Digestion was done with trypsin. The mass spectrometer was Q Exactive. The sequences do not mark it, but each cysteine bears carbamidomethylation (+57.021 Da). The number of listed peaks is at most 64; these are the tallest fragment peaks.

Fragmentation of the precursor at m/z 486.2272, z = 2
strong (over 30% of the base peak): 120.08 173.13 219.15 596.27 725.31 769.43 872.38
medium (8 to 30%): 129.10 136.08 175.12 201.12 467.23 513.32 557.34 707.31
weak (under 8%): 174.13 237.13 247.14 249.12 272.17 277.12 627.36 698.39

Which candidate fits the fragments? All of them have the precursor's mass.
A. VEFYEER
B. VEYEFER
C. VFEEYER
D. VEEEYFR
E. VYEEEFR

VFEEYER, candidate C. Matched b and y ions: 3 for A, 2 for B, 6 for C, 2 for D and 2 for E.

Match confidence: 0.99
Ions assigned: 120.08 (Imm-F); 136.08 (Imm-Y); 175.12 (y(1)); 219.15 (a(2)); 247.14 (b(2)); 249.12 (internal-FE-CO); 277.12 (internal-FE); 467.23 (y(3)); 596.27 (y(4)); 707.31 (y(5)-H2O); 725.31 (y(5)); 872.38 (y(6))